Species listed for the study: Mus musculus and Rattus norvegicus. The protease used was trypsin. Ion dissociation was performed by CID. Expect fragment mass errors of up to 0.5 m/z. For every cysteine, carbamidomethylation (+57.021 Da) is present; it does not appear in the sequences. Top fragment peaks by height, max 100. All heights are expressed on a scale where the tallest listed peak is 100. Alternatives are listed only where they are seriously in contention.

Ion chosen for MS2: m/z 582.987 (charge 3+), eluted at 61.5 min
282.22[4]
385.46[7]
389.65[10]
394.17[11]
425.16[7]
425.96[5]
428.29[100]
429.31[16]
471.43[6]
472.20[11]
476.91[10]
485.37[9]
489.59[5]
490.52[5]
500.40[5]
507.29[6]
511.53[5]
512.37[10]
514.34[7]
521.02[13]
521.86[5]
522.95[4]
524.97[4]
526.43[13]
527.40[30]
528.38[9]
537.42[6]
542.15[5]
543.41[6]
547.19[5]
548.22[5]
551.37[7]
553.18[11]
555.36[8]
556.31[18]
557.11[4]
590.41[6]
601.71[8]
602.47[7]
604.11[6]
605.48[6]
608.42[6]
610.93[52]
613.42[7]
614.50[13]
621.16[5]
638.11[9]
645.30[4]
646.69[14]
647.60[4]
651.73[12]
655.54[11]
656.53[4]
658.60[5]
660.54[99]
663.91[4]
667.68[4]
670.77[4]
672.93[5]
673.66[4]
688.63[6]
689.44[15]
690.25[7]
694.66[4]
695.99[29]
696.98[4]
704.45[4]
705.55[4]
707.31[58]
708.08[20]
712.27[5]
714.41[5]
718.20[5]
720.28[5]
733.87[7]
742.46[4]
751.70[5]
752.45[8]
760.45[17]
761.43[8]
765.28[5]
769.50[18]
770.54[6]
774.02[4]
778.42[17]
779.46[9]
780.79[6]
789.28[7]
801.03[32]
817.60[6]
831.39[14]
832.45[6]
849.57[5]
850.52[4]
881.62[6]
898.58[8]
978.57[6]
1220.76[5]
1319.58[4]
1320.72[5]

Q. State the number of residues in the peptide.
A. 16 amino acid residues.

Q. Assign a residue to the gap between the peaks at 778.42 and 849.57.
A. A gap of 71.15 fits alanine (A), residue mass 71.04.

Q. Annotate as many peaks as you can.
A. 394.17: b3, 428.29: y4, 429.31: y4 13C, 485.37: y9++, 507.29: b4, 521.02: y10++, 527.40: y5, 528.38: y5 13C, 608.42: b5, 610.93: b11++, 655.54: y6, 656.53: y6 13C, 660.54: b12++, 689.44: b6-H2O, 690.25: b6-H2O 13C, 707.31: b6, 752.45: y7-NH3, 760.45: b7-H2O, 761.43: b7-H2O 13C, 769.50: y7, 770.54: y7 13C, 778.42: b7, 779.46: b7 13C, 849.57: b8, 898.58: y8, 978.57: b9, 1319.58: b12

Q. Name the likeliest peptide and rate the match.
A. M[+15.9949]FVLTVAAENQVPLAK - very high

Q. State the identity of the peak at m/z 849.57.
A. m/z 849.57 is labelled b8, which refers to the first 8 residues (MFVLTVAA), charge 1+.